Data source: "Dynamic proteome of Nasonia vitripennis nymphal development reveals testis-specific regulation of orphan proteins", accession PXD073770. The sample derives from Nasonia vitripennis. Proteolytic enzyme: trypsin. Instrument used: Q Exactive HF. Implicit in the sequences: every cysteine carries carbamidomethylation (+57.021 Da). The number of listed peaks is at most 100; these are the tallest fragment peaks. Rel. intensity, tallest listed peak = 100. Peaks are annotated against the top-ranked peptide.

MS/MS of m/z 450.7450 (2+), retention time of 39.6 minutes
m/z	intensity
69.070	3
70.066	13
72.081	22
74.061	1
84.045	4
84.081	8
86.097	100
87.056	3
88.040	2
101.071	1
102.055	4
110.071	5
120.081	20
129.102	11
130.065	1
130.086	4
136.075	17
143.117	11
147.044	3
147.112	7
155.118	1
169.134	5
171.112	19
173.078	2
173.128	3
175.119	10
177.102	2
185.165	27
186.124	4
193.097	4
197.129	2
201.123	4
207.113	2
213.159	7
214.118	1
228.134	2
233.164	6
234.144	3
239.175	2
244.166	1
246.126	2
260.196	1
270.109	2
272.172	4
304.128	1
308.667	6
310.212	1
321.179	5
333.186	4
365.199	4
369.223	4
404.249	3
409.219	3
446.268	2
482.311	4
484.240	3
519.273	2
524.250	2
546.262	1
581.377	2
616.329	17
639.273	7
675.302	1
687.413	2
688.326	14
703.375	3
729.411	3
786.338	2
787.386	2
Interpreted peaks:
m/z 72.081: imm. V
m/z 84.081: imm. K-NH3
m/z 86.097: imm. L/I
m/z 120.081: imm. F
m/z 129.102: y1-H2O
m/z 130.086: y1-NH3
m/z 136.075: imm. Y
m/z 147.112: y1
m/z 185.165: a2
m/z 213.159: b2
m/z 234.144: y2
m/z 321.179: y3
m/z 484.240: y4
m/z 688.326: y6
m/z 787.386: y7
Matches:
1. IVGFYSSK - very high
Modified residues: none | Error: +0.2 ppm | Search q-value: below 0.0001 | Measured neutral mass: 899.475 Da
Another precursor seems to contribute: VALPDGSIK (2+), giving b2 171.112, y2 260.196, y4 404.249, y5 519.273, y6 616.329, y7 729.411